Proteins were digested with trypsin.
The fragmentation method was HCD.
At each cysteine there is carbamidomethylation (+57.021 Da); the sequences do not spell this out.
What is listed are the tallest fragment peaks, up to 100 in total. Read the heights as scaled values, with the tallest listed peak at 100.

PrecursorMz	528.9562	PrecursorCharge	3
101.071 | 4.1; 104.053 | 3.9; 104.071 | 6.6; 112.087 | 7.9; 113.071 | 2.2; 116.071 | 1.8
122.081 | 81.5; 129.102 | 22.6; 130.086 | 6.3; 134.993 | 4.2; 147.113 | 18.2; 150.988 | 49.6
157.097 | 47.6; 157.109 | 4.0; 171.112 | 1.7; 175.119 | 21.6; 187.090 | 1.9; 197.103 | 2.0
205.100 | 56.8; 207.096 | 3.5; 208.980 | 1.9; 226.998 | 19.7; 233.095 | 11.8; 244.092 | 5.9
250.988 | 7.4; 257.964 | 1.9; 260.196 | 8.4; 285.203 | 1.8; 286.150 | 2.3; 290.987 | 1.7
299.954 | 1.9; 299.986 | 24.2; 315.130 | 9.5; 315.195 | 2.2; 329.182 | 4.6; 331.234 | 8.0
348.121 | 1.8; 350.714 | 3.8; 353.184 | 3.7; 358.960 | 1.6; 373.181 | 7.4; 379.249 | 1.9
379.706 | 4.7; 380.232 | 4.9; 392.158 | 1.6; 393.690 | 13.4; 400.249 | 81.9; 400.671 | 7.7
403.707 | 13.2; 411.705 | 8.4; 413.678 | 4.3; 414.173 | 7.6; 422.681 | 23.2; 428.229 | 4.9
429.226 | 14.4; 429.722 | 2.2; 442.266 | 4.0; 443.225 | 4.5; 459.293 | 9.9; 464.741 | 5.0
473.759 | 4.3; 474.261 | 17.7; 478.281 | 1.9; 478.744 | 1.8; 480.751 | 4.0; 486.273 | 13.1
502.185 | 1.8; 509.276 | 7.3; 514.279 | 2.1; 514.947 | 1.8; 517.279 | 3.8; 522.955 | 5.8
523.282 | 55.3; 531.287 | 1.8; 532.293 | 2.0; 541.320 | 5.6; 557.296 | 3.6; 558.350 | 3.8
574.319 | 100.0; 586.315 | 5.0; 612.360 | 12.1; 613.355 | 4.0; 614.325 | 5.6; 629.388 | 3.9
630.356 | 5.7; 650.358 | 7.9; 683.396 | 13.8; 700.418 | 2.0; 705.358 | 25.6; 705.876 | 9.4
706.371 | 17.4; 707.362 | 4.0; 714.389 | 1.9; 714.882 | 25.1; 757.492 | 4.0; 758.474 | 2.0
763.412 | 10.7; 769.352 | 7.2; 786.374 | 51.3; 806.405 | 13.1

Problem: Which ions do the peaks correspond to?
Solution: y1 175.119, y4 558.350, y5 629.388, y5^2 315.195, y6 700.418, y6^2 350.714, y7^2 400.249, y9^2 486.273, y11^2 586.315, y12^2 650.358, y13^2 714.882, b2 286.150, b5 614.325, b7 786.374, b7^2 393.690, b8^2 443.225, b9^2 478.744, b13^2 705.876, y1-18 157.109, y4-17 541.320, y5-17 612.360, y6-17 683.396, y13-17^2 706.371, b7-17 769.352, p-18^3 522.955, p-17^3 523.282, int. EKA 329.182, immonium R-17 112.087

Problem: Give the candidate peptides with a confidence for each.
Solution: REKAEGDVAALNRR
Confidence: high, 99%